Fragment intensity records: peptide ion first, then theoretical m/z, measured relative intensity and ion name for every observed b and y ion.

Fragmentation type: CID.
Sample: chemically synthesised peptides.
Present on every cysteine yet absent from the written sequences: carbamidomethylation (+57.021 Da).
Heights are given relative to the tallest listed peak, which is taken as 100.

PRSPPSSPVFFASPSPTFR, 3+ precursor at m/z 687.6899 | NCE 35
212.121:1 y3(2+)
254.161:2 b2
260.648:1 y4(2+)
268.153:1 b5(2+)
304.164:1 y5(2+)
322.187:1 y2
341.193:1 b3
352.690:7 y6(2+)
355.185:1 b7(2+)
396.206:6 y7(2+)
403.711:3 b8(2+)
431.725:1 y8(2+)
438.246:1 b4
453.246:11 b9(2+)
505.259:2 y9(2+)
520.288:9 y4
526.780:35 b10(2+)
535.299:1 b5
578.793:10 y10(2+)
600.314:53 b11(2+)
607.320:6 y5
622.331:8 b6
628.327:1 y11(2+)
635.833:58 b12(2+)
676.854:5 y12(2+)
679.349:86 b13(2+)
704.373:100 y6
709.363:6 b7
720.370:1 y13(2+)
727.875:4 b14(2+)
771.391:8 b15(2+)
791.405:67 y7
806.416:1 b8
812.412:1 y15(2+)
819.917:1 b16(2+)
862.442:32 y8
870.441:1 b17(2+)
904.454:1 y17(2+)
905.484:16 b9
943.975:3 b18(2+)
982.505:1 y18(2+)
1009.510:13 y9
1052.552:9 b10
1156.579:3 y10
1199.621:1 b11
1255.647:1 y11
1270.658:3 b12
1352.700:1 y12
1357.690:2 b13

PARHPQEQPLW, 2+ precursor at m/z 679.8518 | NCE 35
205.097:1 y1
280.159:1 b5(2+)
318.181:5 y2
325.198:5 b3
344.188:1 b6(2+)
408.709:1 b7(2+)
415.234:24 y3
462.257:14 b4
472.738:19 b8(2+)
521.265:25 b9(2+)
543.293:5 y4
559.310:3 b5
577.807:100 b10(2+)
631.325:5 y10(2+)
672.335:2 y5
687.369:4 b6
800.394:1 y6
816.411:14 b7
897.446:18 y7
944.470:67 b8
1034.505:3 y8
1041.522:1 b9
1154.607:2 b10
1190.607:1 y9

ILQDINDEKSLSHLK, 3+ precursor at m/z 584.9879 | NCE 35
199.132:6 y3(2+)
227.175:7 b2
260.197:1 y2
299.190:1 y5(2+)
342.706:1 y6(2+)
355.234:2 b3
397.256:1 y3
406.753:1 y7(2+)
470.261:1 b4
471.274:2 y8(2+)
484.288:1 y4
528.788:1 y9(2+)
535.280:1 b9(2+)
578.796:1 b10(2+)
583.345:1 b5
597.372:1 y5
635.338:1 b11(2+)
642.351:4 y11(2+)
678.854:1 b12(2+)
684.404:1 y6
697.388:1 b6
699.865:22 y12(2+)
747.383:1 b13(2+)
763.894:100 y13(2+)
803.925:1 b14(2+)
812.415:1 b7
812.499:1 y7
820.436:13 y14(2+)
941.457:1 b8
941.541:1 y8
1056.568:1 y9
1156.584:1 b10

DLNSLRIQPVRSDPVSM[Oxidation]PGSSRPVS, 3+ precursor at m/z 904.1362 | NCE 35
273.156:1 y5(2+)
302.171:1 y3
343.161:1 b3
345.182:1 y7(2+)
350.193:1 b6(2+)
393.709:1 y8(2+)
430.193:1 b4
458.272:1 y4
467.227:1 y9(2+)
470.764:1 b8(2+)
510.743:1 y10(2+)
519.291:1 b9(2+)
543.277:1 b5
545.304:1 y5
560.277:1 y11(2+)
608.803:1 y12(2+)
632.336:1 y6
646.875:2 b11(2+)
666.317:1 y13(2+)
689.358:1 y7
690.391:10 b12(2+)
699.378:3 b6
709.833:1 y14(2+)
747.905:100 b13(2+)
786.410:4 y8
796.431:1 b14(2+)
812.462:1 b7
837.417:1 y16(2+)
845.965:5 b15(2+)
889.481:1 b16(2+)
933.446:1 y9
940.521:3 b8
949.973:1 y18(2+)
962.999:2 b17(2+)
1006.515:1 y19(2+)
1011.525:1 b18(2+)
1020.478:1 y10
1037.574:1 b9
1040.036:1 b19(2+)
1083.552:1 b20(2+)
1084.566:1 y20(2+)
1119.546:1 y11
1127.068:1 b21(2+)
1136.642:1 b10
1141.108:1 y21(2+)
1184.624:1 y22(2+)
1205.119:1 b22(2+)
1216.599:32 y12
1241.645:1 y23(2+)
1253.645:1 b23(2+)
1292.743:1 b11
1331.626:1 y13
1379.775:1 b12
1418.658:1 y14
1494.802:1 b13
1574.759:1 y15
1591.855:1 b14
1673.828:1 y16
1777.956:1 b16

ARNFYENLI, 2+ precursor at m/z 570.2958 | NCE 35
228.146:2 b2
245.132:3 b4(2+)
245.186:3 y2
342.188:1 b3
359.229:2 y3
391.185:1 b6(2+)
448.206:5 b7(2+)
488.271:4 y4
489.257:2 b4
504.749:100 b8(2+)
651.335:1 y5
652.320:5 b5
781.363:7 b6
798.403:1 y6
895.406:8 b7
912.446:1 y7
1008.490:11 b8

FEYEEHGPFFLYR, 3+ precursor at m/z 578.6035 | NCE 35
175.119:1 y1
277.118:12 b2
299.671:1 y4(2+)
338.182:1 y2
373.205:1 y5(2+)
418.167:1 b6(2+)
421.732:1 y6(2+)
440.182:1 b3
446.677:1 b7(2+)
450.242:1 y7(2+)
451.266:2 y3
495.204:1 b8(2+)
518.772:2 y8(2+)
568.738:2 b9(2+)
569.224:2 b4
583.293:1 y9(2+)
598.335:2 y4
642.272:1 b10(2+)
647.814:6 y10(2+)
698.267:1 b5
698.814:1 b11(2+)
729.346:100 y11(2+)
745.403:1 y5
780.346:1 b12(2+)
793.867:9 y12(2+)
835.326:1 b6
842.456:1 y6
892.347:1 b7
899.477:2 y7
989.400:1 b8
1036.536:1 y8
1136.468:1 b9
1165.579:1 y9
1283.537:1 b10

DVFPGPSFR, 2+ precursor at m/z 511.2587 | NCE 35
175.119:1 y1
215.103:15 b2
253.640:1 y4(2+)
282.150:1 y5(2+)
322.187:1 y2
330.677:21 y6(2+)
362.171:36 b3
404.211:83 y7(2+)
409.219:1 y3
459.224:2 b4
506.272:1 y4
516.245:1 b5
563.294:4 y5
613.298:1 b6
660.346:100 y6
700.330:1 b7
807.415:12 y7
847.398:1 b8
906.483:1 y8

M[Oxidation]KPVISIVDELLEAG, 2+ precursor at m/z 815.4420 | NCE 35
276.119:5 y3
276.138:5 b2
389.203:3 y4
393.233:1 b7(2+)
442.767:1 b8(2+)
472.259:4 b4
500.281:2 b9(2+)
502.287:2 y5
564.802:8 b10(2+)
585.343:13 b5
621.344:17 b11(2+)
631.330:4 y6
672.375:7 b6
677.886:19 b12(2+)
741.924:4 y14(2+)
742.407:84 b13(2+)
746.357:8 y7
777.926:100 b14(2+)
785.459:18 b7
845.425:4 y8
884.527:14 b8
958.509:1 y9
999.554:8 b9
1045.541:5 y10
1128.597:10 b10
1158.625:2 y11
1241.681:19 b11
1257.694:1 y12
1354.746:19 y13
1354.765:19 b12
1483.808:1 b13